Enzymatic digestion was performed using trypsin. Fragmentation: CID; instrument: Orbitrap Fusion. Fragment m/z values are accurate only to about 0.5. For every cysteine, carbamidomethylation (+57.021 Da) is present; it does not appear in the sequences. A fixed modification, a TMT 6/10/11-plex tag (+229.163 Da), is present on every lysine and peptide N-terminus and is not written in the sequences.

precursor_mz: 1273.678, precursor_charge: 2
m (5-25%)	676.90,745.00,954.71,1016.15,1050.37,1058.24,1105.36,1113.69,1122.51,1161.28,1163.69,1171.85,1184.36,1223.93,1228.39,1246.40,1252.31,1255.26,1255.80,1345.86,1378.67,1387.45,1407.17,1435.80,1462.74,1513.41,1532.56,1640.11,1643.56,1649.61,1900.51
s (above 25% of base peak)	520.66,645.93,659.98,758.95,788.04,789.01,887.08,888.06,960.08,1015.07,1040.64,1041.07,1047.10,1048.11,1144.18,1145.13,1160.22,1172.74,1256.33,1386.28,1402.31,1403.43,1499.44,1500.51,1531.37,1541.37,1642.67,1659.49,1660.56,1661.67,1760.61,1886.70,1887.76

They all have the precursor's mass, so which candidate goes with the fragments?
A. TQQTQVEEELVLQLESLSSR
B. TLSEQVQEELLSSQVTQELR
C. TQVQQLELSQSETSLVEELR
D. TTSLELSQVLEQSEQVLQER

Selected: B, TLSEQVQEELLSSQVTQELR. The counts of b and y ions that match are 0 for A, 17 for B, 2 for C and 1 for D.

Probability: 99%
Annotation:
| m/z | ion |
|---|---|
| 1047.10 | y9 |
| 788.04 | b5 |
| 1499.44 | b11 |
| 1386.28 | b10 |
| 1500.51 | b11 13C |
| 1144.18 | b8 |
| 887.08 | b6 |
| 1048.11 | y9 13C |
| 1160.22 | y10 |
| 1145.13 | b8 13C |
| 1402.31 | y12 |
| 888.06 | b6 13C |
| 1659.49 | y14 |
| 1660.56 | y14 13C |
| 1403.43 | y12 13C |
| 1531.37 | y13 |
| 1256.33 | y11-NH3 or b9-NH3 |
| 659.98 | b4 |
| 960.08 | y8 |
| 1015.07 | b7 |
| 645.93 | y5 |
| 789.01 | b5 13C |
| 1886.70 | y16 |
| 745.00 | y6 |
| 1016.15 | b7 13C |
| 1255.26 | b9-H2O or y11-H2O |
| 1161.28 | y10 13C |
| 1532.56 | y13 13C |
| 1900.51 | b15 |
| 1513.41 | y13-H2O |
| 1387.45 | b10 13C |